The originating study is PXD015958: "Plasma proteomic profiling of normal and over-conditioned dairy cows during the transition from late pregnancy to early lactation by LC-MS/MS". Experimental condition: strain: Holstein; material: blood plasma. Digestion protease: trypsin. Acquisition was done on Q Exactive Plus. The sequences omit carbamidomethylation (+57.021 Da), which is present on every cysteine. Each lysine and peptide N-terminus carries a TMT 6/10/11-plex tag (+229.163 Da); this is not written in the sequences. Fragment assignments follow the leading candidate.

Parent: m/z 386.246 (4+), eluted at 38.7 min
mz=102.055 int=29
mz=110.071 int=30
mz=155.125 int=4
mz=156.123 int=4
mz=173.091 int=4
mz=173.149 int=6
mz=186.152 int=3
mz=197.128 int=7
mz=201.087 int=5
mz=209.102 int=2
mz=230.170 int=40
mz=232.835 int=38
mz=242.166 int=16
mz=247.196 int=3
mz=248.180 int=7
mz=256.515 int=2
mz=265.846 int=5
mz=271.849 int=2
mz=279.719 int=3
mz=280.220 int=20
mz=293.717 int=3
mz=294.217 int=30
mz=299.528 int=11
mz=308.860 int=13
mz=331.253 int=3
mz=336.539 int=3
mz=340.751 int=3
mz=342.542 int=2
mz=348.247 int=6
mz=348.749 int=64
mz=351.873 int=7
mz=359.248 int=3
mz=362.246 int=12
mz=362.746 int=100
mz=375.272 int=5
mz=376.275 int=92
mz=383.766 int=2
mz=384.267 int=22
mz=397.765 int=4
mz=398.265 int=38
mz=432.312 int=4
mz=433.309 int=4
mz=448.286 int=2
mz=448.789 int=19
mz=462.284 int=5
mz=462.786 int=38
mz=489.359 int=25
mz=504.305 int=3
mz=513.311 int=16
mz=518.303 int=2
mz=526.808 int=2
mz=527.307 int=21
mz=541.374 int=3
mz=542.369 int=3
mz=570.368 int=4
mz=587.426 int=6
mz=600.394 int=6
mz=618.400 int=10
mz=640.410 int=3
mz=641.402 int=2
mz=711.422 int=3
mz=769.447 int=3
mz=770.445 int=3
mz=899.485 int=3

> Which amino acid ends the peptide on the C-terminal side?
K, that is, lysine.

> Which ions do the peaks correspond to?
102.06 Imm-E, 110.07 Imm-H, 173.09 internal AE-28, 201.09 internal AE, 209.10 internal HA, 230.17 whole tag, 242.17 b2^3, 265.85 b3^3, 294.22 b1^2, 308.86 b4^3, 351.87 b5^3, 359.25 y1-17, 362.75 b2^2, 376.28 y1, 398.27 b3^2, 462.79 b4^2, 489.36 y2, 518.30 b5-18^2, 527.31 b5^2, 587.43 b1, 600.39 y3-18, 618.40 y3

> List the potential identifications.
1. KHAEELK (confidence 0.99)